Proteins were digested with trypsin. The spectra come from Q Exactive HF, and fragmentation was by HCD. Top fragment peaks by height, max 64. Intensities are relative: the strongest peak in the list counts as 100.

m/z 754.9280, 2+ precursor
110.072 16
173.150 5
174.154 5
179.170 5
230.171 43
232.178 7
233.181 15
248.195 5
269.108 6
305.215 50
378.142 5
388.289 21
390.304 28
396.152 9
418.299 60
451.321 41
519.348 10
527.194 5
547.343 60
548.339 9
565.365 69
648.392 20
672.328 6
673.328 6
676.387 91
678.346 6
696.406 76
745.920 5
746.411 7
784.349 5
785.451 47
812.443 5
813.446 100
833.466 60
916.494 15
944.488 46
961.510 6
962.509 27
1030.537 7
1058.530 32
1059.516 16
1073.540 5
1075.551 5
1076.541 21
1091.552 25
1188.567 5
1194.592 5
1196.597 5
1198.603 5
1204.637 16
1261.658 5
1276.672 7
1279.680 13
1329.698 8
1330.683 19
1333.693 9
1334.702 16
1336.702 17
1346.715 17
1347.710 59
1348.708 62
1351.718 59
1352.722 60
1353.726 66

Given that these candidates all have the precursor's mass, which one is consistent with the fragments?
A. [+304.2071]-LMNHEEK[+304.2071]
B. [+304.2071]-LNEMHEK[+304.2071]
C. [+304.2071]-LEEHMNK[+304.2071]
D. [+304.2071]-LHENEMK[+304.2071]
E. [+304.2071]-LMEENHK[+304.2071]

It's C: [+304.2071]-LEEHMNK[+304.2071].

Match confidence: 99%
Marked peaks: 110.072 = imm H | 269.108 = int HM | 305.215 = tag ion | 378.142 = int EEH-H2O | 390.304 = a1 | 396.152 = int EEH | 418.299 = b1 | 451.321 = y1 | 519.348 = a2 | 527.194 = int EEHM | 547.343 = b2 | 548.339 = y2-NH3 | 565.365 = y2 | 648.392 = a3 | 676.387 = b3 | 696.406 = y3 | 745.920 = precursor-H2O++ | 746.411 = precursor-NH3++ | 785.451 = a4 | 813.446 = b4 | 833.466 = y4 | 916.494 = a5 | 944.488 = b5 | 962.509 = y5 | 1030.537 = a6 | 1058.530 = b6 | 1073.540 = y6-H2O | 1091.552 = y6